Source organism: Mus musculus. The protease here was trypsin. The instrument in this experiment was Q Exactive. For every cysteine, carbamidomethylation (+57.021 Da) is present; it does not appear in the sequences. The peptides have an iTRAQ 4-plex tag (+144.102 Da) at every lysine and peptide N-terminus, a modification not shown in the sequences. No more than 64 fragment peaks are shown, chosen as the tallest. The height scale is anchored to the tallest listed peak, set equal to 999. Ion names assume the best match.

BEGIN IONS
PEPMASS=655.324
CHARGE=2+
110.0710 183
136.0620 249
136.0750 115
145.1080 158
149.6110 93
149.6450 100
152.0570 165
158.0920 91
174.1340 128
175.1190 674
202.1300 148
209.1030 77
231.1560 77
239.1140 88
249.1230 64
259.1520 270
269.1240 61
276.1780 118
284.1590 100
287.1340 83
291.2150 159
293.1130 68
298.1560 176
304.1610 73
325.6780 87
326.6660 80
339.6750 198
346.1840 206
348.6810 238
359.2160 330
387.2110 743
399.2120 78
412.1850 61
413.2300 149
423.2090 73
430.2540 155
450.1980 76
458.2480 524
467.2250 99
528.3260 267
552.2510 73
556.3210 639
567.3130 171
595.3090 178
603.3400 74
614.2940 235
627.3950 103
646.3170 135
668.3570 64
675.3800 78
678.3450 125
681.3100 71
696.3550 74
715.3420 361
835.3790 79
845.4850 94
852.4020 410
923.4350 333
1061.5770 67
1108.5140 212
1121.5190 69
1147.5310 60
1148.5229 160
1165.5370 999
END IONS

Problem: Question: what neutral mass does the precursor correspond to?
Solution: Neutral mass = 2 × (m/z − 1.00728) = 1308.633 Da.

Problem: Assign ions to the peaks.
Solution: 175.12 (y1), 304.16 (y2), 467.23 (y3), 614.29 (y4), 715.34 (y5), 852.40 (y6), 923.44 (y7), 1108.51 (y9), 202.13 (b1), 259.15 (b2), 387.21 (b3), 458.25 (b4), 595.31 (b5), 298.16 (b5++), 696.36 (b6), 348.68 (b6++), 158.09 (y1-NH3), 287.13 (y2-NH3), 450.20 (y3-NH3), 835.38 (y6-NH3), 678.35 (b6-H2O), 339.68 (b6-H2O++), 174.13 (a1), 231.16 (a2), 359.22 (a3), 430.25 (a4), 567.31 (a5), 668.36 (a6), 646.32 (precursor-H2O++), 209.10 (internal AH), 239.11 (internal HT), 249.12 (internal TF), 293.11 (internal YE), 412.19 (internal TFY), 110.07 (Imm-H), 136.08 (Imm-Y), 145.11 (tag ion)

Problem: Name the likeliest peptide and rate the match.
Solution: GGQAHTFYER (0.99)

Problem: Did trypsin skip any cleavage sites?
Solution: Count: 0.

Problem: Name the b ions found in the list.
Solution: b1, b2, b3, b4, b5 and b6.

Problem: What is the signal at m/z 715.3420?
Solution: The peak at m/z 715.3420 is y5: the last 5 residues (TFYER), charge 1+.